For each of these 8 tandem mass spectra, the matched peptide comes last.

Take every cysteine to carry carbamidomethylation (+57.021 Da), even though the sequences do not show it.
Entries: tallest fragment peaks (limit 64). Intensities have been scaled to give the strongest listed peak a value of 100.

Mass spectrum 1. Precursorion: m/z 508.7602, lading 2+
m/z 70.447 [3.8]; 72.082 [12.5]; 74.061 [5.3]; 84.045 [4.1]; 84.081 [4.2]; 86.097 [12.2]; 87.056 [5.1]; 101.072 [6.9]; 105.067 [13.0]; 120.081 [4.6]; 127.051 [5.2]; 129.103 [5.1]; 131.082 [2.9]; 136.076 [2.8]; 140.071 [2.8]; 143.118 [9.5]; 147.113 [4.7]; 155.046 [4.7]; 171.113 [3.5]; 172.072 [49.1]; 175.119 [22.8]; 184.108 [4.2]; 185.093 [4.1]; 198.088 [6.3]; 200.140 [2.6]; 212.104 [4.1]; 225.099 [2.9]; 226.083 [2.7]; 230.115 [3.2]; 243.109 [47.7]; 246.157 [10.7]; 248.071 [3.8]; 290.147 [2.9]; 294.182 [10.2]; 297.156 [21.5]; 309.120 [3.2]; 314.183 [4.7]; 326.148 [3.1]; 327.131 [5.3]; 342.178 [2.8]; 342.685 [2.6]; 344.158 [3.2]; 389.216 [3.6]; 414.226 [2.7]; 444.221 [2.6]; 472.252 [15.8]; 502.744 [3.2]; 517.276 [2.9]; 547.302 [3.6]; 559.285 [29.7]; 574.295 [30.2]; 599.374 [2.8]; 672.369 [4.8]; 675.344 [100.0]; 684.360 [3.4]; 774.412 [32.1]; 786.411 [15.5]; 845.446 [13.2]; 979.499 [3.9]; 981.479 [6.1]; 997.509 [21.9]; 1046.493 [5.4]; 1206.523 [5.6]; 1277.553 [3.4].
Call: GNAVTGQVDR
Conf.: almost certain
Other possibilities: none
Precursor neutral mass: 1015.506 Da
Peak assignments:
175.119: y1
290.147: y2
389.216: y3
517.276: y4
574.295: y5
675.344: y6
774.412: y7
845.446: y8
172.072: b2
243.109: b3
342.178: b4
414.226: y8-H2O 2+
155.046: b2-NH3
225.099: b3-H2O
226.083: b3-NH3
314.183: a4
143.118: int. AV-CO
171.113: int. AV
72.082: imm(V)
74.061: imm(T)
84.045: imm(Q-NH3)
87.056: imm(N)
101.072: imm(Q)

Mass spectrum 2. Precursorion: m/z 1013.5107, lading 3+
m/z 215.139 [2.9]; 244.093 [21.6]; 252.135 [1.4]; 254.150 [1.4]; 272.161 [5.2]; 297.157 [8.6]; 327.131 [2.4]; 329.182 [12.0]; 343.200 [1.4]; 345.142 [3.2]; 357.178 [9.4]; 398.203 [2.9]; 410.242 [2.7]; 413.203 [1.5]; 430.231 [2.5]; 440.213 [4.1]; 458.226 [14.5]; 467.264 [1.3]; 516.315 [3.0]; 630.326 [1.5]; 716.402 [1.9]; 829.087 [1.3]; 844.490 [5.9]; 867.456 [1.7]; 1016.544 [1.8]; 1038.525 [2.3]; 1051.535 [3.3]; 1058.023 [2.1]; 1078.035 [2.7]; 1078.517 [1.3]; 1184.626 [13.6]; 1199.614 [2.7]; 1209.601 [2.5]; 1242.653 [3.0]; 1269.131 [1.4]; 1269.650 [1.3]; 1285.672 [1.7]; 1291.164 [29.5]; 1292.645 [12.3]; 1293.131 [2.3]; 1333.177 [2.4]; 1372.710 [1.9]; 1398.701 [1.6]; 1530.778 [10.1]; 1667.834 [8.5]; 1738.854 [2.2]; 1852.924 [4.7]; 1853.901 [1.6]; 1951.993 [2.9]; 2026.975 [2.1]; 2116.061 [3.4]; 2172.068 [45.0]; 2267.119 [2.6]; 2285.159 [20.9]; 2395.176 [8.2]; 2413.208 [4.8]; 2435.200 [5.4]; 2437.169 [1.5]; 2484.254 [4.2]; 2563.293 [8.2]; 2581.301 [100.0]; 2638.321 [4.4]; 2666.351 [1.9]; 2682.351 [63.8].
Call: DAGITPAQIGYVNAHGTSTPAGDKAEAQAVK
Conf.: almost certain
Other possibilities: none
Precursor neutral mass: 3037.510 Da
Peak assignments:
516.315: y5
716.402: y7
844.490: y8
1016.544: y10
1184.626: y12
1285.672: y13
1372.710: y14
1530.778: y16
1667.834: y17
1738.854: y18
1852.924: y19
1951.993: y20
1058.023: y21 2+
2172.068: y22
2285.159: y23
2413.208: y24
2484.254: y25
2581.301: y26
1291.164: y26 2+
2682.351: y27
244.093: b3
357.178: b4
458.226: b5
867.456: b9
1078.035: y22-NH3 2+
2267.119: y23-H2O
2395.176: y24-H2O
2563.293: y26-H2O
1333.177: y27-NH3 2+
440.213: b5-H2O
329.182: a4
430.231: a5
215.139: int. IT
254.150: int. GIT-H2O
272.161: int. GIT
297.157: int. PAQ
343.200: int. AGIT
398.203: int. TPAQ
410.242: int. PAQI
467.264: int. PAQIG
630.326: int. PAQIGY

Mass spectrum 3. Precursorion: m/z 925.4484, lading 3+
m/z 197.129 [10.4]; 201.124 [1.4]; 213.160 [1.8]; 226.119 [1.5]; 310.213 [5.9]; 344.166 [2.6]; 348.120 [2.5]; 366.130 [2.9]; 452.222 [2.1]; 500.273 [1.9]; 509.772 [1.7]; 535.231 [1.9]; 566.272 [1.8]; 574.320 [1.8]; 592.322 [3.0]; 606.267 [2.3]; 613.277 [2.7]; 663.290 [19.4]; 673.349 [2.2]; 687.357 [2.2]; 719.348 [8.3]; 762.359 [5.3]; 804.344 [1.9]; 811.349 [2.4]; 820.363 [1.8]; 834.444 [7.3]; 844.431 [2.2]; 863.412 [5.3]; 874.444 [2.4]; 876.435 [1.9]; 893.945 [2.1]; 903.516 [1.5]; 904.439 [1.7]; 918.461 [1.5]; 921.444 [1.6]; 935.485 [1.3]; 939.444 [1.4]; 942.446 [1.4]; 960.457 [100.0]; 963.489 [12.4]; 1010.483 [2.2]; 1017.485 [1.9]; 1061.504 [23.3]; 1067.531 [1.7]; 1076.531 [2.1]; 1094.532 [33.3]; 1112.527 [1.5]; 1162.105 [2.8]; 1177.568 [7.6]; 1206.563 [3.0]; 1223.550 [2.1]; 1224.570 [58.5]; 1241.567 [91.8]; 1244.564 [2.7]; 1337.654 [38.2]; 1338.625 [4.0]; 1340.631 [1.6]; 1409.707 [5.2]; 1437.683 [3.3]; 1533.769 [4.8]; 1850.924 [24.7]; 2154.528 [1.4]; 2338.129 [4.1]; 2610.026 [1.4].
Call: LVQNHLEEMM(+15.99)PVIYTPTVGAACER
Conf.: almost certain
Other possibilities: none
Precursor neutral mass: 2773.323 Da
Peak assignments:
535.231: y4
606.267: y5
663.290: y6
762.359: y7
863.412: y8
960.457: y9
1061.504: y10
1224.570: y11
1337.654: y12
1533.769: y14
213.160: b2
592.322: b5
834.444: b7
963.489: b8
1094.532: b9
1241.567: b10
1338.625: b11
1437.683: b12
719.348: b12 2+
942.446: y9-H2O
1206.563: y11-H2O
1076.531: b9-H2O
1177.568: b10-CH4SO
1223.550: b10-H2O
197.129: int. PV
201.124: int. TV
310.213: int. PVI
344.166: int. M(+15.99)PV

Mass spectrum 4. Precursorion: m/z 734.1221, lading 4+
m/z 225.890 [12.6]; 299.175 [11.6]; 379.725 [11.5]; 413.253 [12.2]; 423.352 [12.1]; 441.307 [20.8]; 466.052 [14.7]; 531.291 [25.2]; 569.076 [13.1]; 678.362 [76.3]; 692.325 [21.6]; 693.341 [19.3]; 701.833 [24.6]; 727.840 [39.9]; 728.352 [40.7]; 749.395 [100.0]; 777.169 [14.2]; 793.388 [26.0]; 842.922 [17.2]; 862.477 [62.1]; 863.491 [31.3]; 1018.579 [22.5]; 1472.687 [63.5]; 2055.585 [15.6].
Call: APALM(+15.99)AGHSLGEYSALVCAGVIAFADAVR
Conf.: highly likely
Other possibilities: none
Precursor neutral mass: 2932.459 Da
Peak assignments:
531.291: y5
678.362: y6
749.395: y7
862.477: y8
1018.579: y10
1472.687: b15
793.388: b16 2+
842.922: b17 2+
692.325: b14-H2O 2+
727.840: b15-H2O 2+

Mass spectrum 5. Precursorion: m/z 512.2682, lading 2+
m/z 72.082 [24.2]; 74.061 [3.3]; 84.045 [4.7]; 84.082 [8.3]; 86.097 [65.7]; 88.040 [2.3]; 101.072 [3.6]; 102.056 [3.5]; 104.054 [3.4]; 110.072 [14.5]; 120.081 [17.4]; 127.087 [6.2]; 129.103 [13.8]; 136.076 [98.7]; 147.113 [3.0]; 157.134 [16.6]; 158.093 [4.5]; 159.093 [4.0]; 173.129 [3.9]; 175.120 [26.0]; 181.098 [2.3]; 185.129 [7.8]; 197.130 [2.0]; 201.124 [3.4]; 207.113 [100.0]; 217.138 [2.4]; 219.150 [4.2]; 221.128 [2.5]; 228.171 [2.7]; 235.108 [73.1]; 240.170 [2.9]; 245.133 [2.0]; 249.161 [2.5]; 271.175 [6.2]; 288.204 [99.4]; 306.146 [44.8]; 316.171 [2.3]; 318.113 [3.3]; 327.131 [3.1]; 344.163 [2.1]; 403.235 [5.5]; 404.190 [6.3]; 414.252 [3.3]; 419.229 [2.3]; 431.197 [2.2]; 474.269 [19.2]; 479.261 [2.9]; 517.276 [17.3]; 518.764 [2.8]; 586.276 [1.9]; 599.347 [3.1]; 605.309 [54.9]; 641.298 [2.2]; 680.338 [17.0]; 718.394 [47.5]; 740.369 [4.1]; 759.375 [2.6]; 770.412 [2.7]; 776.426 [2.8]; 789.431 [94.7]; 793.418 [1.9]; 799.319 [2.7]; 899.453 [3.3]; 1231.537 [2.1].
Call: AYALMADIR
Conf.: almost certain
Other possibilities: none
Precursor neutral mass: 1022.522 Da
Peak assignments:
175.120: y1
288.204: y2
403.235: y3
474.269: y4
605.309: y5
718.394: y6
789.431: y7
235.108: b2
306.146: b3
419.229: b4
158.093: y1-NH3
271.175: y2-NH3
207.113: a2
157.134: int. AL-CO
185.129: int. AL
217.138: int. LM-CO
245.133: int. LM
316.171: int. ALM
318.113: int. MAD
431.197: int. LMAD
86.097: imm(L/I)
88.040: imm(D)
104.054: imm(M)
136.076: imm(Y)

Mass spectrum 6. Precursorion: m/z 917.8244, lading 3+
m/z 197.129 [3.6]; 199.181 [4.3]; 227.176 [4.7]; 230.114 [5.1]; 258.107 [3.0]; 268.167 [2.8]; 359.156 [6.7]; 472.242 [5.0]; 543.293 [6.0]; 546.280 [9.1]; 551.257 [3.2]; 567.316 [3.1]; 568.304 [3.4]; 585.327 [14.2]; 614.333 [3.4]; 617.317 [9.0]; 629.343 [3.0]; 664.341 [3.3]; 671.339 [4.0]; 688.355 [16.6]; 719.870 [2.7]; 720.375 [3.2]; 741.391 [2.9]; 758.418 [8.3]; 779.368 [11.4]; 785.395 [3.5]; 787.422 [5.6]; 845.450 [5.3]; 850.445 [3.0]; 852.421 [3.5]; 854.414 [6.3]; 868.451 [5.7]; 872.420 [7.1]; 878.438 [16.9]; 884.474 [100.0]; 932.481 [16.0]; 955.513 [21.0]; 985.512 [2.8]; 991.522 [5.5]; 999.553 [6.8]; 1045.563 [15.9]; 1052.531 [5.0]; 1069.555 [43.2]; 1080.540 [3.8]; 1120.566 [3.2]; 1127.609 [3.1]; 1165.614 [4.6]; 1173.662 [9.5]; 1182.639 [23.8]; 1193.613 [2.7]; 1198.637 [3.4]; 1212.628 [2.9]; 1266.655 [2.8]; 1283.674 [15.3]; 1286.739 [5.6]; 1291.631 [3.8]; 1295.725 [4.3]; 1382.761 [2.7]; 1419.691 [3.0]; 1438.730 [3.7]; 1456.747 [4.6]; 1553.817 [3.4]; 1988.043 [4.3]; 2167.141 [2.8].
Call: LLTQEPGFIQAGNSLLNAPVAAGWQR
Conf.: almost certain
Other possibilities: none
Precursor neutral mass: 2750.451 Da
Peak assignments:
546.280: y4
617.317: y5
688.355: y6
787.422: y7
884.474: y8
955.513: y9
1069.555: y10
1182.639: y11
1295.725: y12
1382.761: y13
1553.817: y15
2167.141: y21
1212.628: y23 2+
227.176: b2
585.327: b5
999.553: b9
1127.609: b10
1456.747: b14
1052.531: y10-NH3
1165.614: y11-NH3
567.316: b5-H2O
568.304: b5-NH3
868.451: b8-H2O
1438.730: b14-H2O
199.181: a2
197.129: int. PV
230.114: int. TQ
258.107: int. QE
268.167: int. APV
359.156: int. TQE
472.242: int. LTQE
543.293: int. PGFIQ
614.333: int. PGFIQA

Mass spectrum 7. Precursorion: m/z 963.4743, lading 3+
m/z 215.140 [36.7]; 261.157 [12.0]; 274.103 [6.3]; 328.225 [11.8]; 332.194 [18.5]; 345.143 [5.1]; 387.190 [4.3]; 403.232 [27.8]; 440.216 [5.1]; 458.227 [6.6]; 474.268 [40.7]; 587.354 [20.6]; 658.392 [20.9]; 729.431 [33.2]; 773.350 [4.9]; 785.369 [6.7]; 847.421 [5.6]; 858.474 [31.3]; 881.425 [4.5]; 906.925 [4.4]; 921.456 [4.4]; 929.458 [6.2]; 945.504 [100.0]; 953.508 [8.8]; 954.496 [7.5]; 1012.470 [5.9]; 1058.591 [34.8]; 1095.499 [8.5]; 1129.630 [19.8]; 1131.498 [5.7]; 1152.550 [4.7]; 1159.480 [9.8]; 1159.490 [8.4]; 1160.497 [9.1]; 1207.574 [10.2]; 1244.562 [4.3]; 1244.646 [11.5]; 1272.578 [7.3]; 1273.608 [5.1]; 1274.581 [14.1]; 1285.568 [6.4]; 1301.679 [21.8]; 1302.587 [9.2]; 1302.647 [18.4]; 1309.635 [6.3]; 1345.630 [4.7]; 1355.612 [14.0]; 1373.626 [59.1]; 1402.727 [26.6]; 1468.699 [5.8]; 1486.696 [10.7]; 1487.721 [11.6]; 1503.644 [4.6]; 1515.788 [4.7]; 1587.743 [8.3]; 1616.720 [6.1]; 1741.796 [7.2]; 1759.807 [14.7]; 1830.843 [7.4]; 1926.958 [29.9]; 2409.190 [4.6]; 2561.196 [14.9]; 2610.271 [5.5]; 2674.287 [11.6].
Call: TLLM(+15.99)DEQNHGFALTGDALSEAAIAAANK
Conf.: almost certain
Other possibilities: none
Precursor neutral mass: 2887.401 Da
Peak assignments:
261.157: y2
332.194: y3
403.232: y4
474.268: y5
587.354: y6
658.392: y7
729.431: y8
858.474: y9
945.504: y10
1058.591: y11
1129.630: y12
1244.646: y13
1301.679: y14
1402.727: y15
1207.574: y24 2+
2561.196: y25
2674.287: y26
215.140: b2
328.225: b3
1302.587: b11
1373.626: b12
1486.696: b13
1587.743: b14
1759.807: b16
1830.843: b17
1272.578: y25-NH3 2+
1285.568: b11-NH3
1355.612: b12-H2O
1468.699: b13-H2O
785.369: b14-H2O 2+
1741.796: b16-H2O
906.925: b17-H2O 2+
2610.271: b26-H2O
1274.581: a11
1345.630: a12
274.103: int. TGD
345.143: int. TGDA
387.190: int. LTGD

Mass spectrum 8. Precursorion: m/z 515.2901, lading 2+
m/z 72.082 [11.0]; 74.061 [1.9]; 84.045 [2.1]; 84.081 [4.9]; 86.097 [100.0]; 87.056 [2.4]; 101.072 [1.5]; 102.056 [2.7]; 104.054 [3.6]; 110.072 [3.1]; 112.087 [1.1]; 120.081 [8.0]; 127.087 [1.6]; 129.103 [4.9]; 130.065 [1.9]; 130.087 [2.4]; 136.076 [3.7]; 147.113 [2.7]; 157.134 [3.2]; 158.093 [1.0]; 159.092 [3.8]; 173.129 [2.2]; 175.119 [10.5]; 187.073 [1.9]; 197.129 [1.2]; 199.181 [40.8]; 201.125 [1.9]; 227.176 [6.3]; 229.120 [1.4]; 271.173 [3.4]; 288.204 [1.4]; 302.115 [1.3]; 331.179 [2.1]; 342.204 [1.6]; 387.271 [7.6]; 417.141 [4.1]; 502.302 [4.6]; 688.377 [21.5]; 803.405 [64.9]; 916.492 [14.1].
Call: IIDWDVLR
Conf.: almost certain
Other possibilities: none
Precursor neutral mass: 1028.566 Da
Peak assignments:
175.119: y1
288.204: y2
387.271: y3
502.302: y4
688.377: y5
803.405: y6
916.492: y7
227.176: b2
342.204: b3
158.093: y1-NH3
199.181: a2
201.125: int. ID-CO
229.120: int. ID
302.115: int. DW
417.141: int. DWD
72.082: imm(V)
86.097: imm(L/I)
112.087: imm(R-NH3)
159.092: imm(W)

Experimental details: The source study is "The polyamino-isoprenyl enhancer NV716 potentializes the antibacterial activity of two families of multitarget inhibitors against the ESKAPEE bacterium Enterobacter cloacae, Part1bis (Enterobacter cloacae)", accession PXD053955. Source organism: Enterobacter cloacae. The protein sample was treated with trypsin for digestion. Instrument: Q Exactive Plus. The peak lists were processed by MaxQuant, which moves fragments of known charge to their 1+ m/z.